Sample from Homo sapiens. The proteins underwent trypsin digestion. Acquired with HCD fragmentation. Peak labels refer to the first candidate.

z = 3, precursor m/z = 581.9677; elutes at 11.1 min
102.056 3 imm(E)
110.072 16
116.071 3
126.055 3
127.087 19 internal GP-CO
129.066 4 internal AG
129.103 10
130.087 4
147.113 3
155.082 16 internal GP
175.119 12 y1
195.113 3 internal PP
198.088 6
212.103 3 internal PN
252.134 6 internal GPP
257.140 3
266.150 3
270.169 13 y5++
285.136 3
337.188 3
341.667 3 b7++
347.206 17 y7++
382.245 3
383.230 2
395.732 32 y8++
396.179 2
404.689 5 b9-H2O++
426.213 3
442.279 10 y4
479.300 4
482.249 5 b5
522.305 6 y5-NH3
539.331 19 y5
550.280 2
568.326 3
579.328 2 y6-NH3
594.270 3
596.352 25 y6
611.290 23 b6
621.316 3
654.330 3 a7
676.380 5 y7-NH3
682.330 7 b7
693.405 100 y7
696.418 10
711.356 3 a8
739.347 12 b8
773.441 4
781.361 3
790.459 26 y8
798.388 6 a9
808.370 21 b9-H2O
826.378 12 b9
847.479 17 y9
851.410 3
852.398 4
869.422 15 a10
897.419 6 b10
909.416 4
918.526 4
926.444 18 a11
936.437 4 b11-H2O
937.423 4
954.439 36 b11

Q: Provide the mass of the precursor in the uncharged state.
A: Result 1742.881 Da; calc: (m/z − 1.00728) × 3.

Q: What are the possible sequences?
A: RGPNGEAGSAGPPGPPGLR
Reliability: confident, 99%